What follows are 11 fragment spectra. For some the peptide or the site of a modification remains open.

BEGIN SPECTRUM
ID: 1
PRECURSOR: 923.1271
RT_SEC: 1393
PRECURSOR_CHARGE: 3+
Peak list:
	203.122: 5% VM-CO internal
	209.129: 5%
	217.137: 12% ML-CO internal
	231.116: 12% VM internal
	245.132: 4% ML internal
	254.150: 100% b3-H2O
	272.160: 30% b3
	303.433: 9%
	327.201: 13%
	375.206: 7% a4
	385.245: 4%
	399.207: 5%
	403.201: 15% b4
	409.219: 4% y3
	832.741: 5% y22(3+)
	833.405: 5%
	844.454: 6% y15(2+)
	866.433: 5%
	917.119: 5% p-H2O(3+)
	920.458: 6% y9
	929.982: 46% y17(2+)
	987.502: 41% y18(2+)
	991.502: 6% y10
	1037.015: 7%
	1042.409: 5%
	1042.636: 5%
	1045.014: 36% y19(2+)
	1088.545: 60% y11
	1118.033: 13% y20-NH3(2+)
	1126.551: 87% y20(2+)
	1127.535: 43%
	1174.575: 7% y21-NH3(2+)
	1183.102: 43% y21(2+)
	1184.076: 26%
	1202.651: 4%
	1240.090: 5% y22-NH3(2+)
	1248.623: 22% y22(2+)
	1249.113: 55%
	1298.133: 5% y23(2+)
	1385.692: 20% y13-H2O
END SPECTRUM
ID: ATVMLYDDGNKRW(ox)LPAGTGPQAFSR (0.70)
Neutral mass: 2766.359 Da

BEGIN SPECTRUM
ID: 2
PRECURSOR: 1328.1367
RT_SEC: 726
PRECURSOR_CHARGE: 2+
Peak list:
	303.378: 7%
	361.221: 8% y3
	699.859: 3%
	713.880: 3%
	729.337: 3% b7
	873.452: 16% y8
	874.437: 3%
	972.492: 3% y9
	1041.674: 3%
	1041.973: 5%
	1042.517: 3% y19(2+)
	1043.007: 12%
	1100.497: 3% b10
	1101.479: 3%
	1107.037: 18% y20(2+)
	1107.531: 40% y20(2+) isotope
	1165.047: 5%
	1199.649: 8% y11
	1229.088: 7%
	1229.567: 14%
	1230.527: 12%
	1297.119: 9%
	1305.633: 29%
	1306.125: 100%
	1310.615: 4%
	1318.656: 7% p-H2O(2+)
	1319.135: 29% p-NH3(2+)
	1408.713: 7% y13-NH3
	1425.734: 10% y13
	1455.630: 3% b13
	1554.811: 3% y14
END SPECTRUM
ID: TPKDESANQEEPEARVPAQSESVR selected as M+1 (0.80); else TPKDESAN(deam)QEEPEARVPAQSESVR (0.05)
Either deamidation, or the instrument picked a heavier isotope.
Neutral mass: 2654.259 Da (M+1 peak)

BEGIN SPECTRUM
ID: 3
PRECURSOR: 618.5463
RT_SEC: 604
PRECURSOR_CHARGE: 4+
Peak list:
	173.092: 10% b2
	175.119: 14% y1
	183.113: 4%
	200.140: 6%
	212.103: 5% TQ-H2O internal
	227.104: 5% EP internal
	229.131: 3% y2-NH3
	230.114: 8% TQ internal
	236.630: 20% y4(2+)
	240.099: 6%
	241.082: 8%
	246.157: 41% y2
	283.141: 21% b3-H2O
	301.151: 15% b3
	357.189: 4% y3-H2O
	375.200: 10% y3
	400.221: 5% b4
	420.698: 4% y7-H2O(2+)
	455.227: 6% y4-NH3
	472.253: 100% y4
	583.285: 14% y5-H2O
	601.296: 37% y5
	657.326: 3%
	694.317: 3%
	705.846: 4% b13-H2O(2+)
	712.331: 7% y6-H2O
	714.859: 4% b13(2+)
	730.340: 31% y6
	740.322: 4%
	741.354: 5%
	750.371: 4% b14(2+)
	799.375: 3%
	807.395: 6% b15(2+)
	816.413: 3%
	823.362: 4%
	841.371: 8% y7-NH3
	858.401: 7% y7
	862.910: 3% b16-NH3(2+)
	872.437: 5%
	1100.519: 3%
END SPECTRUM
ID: ATQVGEK(cam)TPKDESANQEEPEAR (0.20); else ATQVGE(cam)KTPKDESANQEEPEAR (0.20); else ATQVGEKTPK(cam)DESANQEEPEAR (0.10); else ATQVGEKTPKDE(cam)SANQEEPEAR (0.10)
Too few site-determining ions to place the modification firmly.
Neutral mass: 2470.156 Da

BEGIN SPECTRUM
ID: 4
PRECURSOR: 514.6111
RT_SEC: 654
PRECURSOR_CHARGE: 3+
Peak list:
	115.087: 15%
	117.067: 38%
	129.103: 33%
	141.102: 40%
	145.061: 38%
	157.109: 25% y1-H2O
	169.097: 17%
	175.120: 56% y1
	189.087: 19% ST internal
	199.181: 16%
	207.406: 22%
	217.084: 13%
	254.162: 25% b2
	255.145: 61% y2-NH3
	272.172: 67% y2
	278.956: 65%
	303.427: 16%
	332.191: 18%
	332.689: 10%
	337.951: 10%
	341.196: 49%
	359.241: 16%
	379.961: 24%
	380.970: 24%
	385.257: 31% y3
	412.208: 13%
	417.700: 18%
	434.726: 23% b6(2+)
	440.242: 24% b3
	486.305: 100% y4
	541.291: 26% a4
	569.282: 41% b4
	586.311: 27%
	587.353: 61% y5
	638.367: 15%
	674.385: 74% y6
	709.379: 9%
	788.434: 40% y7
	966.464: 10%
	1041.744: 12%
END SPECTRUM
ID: RPWEK(cam)NSTTLPR (0.75)
Neutral mass: 1540.811 Da

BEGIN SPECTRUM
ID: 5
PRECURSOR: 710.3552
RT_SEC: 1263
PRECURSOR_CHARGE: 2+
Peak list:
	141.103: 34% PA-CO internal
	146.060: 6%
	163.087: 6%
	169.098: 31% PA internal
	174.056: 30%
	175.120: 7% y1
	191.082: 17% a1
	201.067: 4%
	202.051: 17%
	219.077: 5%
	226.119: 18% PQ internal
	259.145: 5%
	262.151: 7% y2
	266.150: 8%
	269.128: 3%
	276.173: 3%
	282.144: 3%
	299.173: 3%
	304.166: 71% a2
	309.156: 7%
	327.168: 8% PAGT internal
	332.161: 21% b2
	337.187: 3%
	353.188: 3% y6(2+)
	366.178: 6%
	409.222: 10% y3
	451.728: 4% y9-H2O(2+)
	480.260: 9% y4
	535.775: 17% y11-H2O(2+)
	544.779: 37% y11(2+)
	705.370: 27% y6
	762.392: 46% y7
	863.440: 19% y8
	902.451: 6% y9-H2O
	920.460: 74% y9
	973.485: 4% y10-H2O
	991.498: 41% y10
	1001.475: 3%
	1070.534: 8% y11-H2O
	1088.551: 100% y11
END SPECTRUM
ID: W(diox)LPAGTGPQAFSR (0.90)
Monoisotopic mass: 1418.6943 Da | Precursor error: +1.1 ppm | Bond coverage: 10 of 12 | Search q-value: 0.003 | Neutral mass: 1418.696 Da

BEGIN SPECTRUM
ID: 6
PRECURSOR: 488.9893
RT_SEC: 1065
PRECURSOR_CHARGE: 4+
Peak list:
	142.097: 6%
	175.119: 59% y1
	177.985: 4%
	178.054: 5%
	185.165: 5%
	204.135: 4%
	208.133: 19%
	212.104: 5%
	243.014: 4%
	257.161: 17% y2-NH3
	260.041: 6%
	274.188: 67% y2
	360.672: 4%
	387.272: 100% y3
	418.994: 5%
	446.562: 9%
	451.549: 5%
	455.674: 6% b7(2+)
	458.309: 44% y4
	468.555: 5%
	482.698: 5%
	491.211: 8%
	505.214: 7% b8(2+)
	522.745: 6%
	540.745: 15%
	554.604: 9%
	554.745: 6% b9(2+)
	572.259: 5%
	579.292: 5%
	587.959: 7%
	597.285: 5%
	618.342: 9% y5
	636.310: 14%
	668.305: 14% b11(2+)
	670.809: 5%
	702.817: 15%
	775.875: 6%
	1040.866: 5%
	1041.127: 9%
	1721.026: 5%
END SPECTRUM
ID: KM(ox)QPDQQVVINC(cam)AIVR, carrying a calcium ion in place of two protons (+37.947 Da) at an undetermined site (0.70); else KMQP(ox)DQQVVINC(cam)AIVR, carrying a calcium ion in place of two protons (+37.947 Da) at an undetermined site (0.20)
Too few site-determining ions to place the modification firmly.
Neutral mass: 1951.928 Da

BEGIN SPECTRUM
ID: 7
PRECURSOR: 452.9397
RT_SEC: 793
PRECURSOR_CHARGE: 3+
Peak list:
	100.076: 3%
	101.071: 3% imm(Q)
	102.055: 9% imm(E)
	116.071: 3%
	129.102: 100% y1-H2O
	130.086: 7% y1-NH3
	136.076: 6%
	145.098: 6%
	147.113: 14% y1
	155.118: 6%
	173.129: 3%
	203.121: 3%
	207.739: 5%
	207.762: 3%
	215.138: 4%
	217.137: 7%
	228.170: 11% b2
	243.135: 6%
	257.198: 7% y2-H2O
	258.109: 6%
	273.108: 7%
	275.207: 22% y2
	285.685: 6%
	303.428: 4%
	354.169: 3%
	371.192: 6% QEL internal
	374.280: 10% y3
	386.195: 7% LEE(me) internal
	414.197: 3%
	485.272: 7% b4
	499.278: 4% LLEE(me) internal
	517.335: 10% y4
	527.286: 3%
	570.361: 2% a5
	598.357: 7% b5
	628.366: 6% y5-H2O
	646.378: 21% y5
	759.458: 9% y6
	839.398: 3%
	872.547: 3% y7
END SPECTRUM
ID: VKQELLEE(me)VKK (0.85)
Monoisotopic mass: 1355.8024 Da | Precursor error: -3.8 ppm | Bond coverage: 8 of 10 | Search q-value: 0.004 | Neutral mass: 1355.797 Da

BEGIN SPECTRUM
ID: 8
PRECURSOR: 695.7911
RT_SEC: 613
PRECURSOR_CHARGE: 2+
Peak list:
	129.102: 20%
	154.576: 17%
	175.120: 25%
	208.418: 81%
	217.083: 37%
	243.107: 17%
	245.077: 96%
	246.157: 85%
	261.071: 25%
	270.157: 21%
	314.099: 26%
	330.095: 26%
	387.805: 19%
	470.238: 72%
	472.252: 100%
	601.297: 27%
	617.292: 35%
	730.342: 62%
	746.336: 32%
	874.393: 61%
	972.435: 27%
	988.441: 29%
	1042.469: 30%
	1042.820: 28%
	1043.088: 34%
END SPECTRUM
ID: unknown
Neutral mass: 1389.568 Da

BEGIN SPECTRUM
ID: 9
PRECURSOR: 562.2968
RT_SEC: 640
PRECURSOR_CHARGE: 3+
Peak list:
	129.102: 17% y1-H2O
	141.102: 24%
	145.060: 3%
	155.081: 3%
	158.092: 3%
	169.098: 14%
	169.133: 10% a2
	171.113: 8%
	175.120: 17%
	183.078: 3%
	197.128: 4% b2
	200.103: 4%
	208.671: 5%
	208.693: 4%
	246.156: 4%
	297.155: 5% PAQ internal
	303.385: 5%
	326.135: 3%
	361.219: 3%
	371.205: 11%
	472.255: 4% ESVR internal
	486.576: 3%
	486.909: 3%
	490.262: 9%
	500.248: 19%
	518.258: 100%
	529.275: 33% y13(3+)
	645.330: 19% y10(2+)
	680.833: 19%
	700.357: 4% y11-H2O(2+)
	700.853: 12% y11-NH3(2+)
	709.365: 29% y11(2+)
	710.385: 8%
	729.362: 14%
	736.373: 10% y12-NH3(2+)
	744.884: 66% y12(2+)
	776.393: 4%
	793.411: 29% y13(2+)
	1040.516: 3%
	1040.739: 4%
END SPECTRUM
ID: VPAQSESVRRPW(ox)EK (0.25); else VPAQSESVRRP(ox)WEK (0.15)
Too few site-determining ions to place the modification firmly.
Neutral mass: 1683.869 Da

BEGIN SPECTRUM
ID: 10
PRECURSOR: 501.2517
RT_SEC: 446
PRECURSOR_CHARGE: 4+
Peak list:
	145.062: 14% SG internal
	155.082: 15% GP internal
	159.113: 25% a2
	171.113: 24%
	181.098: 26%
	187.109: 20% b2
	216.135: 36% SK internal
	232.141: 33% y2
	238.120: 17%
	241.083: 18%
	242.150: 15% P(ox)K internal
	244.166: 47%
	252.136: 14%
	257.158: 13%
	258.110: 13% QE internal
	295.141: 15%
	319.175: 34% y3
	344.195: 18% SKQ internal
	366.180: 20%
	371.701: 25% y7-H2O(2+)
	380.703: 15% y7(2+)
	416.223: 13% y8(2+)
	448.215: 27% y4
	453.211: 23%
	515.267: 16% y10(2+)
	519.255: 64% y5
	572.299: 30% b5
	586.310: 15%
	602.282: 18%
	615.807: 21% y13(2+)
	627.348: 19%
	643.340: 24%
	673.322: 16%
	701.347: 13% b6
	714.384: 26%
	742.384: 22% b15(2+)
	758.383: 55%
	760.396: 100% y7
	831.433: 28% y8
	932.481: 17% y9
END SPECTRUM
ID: VSKQEEASGGPTAP(ox)KAESGR (0.75)
Neutral mass: 2000.978 Da

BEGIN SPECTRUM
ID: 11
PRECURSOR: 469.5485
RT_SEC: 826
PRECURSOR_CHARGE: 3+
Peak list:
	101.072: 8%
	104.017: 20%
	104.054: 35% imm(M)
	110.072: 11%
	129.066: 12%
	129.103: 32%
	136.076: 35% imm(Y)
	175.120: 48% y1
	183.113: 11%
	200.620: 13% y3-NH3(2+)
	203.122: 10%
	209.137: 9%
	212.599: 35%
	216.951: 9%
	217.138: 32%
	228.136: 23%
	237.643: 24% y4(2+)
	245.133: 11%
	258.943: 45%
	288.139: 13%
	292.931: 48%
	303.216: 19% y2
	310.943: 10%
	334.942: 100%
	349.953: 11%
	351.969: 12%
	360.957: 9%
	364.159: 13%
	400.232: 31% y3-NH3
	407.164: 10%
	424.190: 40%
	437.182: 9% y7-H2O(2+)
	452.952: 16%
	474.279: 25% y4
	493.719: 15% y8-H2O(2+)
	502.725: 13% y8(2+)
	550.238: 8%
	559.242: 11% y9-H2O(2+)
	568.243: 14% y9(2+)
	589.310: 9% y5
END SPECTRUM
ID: ATVMLYDDGNKR, carrying an aluminium ion in place of three protons (+23.958 Da) at an undetermined site (0.90)
Neutral mass: 1405.624 Da

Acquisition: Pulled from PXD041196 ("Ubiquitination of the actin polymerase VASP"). The sample derives from Homo sapiens. Conditions of this sample: strain: HEK293; material: immunoprecipitated Myc-VASP gel band; genotype: overexpression of Myc-tagged human VASP; treatment: MG-132; dose: 10 µM; time: 1 h; extract: Myc immunoprecipitation. Protease used: trypsin. Spectra from Q Exactive HF, fragmentation method HCD.